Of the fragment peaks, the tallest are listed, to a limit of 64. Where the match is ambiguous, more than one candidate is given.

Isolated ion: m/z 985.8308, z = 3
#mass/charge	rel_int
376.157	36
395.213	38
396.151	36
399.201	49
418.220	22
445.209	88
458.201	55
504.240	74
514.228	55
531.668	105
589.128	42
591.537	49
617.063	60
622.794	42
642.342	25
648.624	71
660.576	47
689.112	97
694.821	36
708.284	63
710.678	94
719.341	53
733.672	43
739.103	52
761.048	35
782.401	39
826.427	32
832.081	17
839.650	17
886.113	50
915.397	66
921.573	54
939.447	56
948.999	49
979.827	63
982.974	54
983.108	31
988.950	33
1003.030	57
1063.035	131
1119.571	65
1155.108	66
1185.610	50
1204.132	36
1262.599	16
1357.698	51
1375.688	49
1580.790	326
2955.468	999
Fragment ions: y3+ +HDK 399.201, y7+ 782.401, y14+ 1580.790, y19++ 1063.035, y20++ +I 1119.571, y21++ +A 1155.108, y24+++ +YSP 886.113, b12+ 1262.599, b13+ +L 1375.688, b4-H2O+ 445.209, parent-H2O+++ 979.827
Best candidate: EIGYSPAINDTTLPPQAIEYAALQHDK, probability 0.90
Mods: none | Molecular formula: C132H203N33O44 | Monoisotopic mass: 2954.4662 Da | Explained intensity: 25% | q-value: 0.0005 | Organism: Saccharomyces cerevisiae | Measured neutral mass: 2954.471 Da

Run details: Species: Saccharomyces cerevisiae. The sample: strain: BY4741; material: isolated vacuoles; genotype: vps35 deletion; time: stationary phase. The protease here was trypsin. The instrument was timsTOF Pro.